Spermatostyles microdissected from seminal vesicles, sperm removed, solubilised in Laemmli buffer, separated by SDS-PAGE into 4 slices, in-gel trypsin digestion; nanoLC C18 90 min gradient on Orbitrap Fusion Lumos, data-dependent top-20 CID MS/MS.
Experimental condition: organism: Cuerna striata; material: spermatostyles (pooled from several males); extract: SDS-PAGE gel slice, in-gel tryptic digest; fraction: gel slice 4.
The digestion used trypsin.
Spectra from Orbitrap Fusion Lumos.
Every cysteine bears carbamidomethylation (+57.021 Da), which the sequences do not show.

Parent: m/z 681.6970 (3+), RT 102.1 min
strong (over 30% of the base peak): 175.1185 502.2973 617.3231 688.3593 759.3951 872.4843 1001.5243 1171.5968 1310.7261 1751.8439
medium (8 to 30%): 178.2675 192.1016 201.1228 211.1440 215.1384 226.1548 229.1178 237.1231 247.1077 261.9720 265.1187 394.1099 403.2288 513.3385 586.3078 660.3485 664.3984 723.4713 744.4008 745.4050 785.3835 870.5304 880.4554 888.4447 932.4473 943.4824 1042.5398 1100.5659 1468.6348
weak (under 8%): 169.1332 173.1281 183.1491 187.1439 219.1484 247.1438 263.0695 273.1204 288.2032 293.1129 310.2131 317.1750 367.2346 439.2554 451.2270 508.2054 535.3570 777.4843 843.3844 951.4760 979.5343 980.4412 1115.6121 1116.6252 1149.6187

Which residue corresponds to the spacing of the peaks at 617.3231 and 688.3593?
Here the gap is 71.0362, a match for alanine (A) with its residue mass of 71.0371.

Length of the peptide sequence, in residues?
Length: 18 residues.

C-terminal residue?
R = arginine.

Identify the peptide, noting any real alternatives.
YTENPKPLVELAADVLDR (almost certain, 99%)

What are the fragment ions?
- y1, 175.1185
- y3, 403.2288
- y4, 502.2973
- y5, 617.3231
- y6, 688.3593
- y7, 759.3951
- y8, 872.4843
- y9, 1001.5243
- y12, 1310.7261
- b2, 265.1187
- b4, 508.2054
- b8, 943.4824
- b10, 1171.5968
- b10++, 586.3078
- y2-NH3, 273.1204
- b2-H2O, 247.1077
- a2, 237.1231
- int. PL-CO, 183.1491
- int. VE-CO, 201.1228
- int. PL, 211.1440
- int. PK, 226.1548
- int. VE, 229.1178
- int. PLV, 310.2131
- int. PLVE, 439.2554
- int. PKPLV, 535.3570
- int. PKPLVE, 664.3984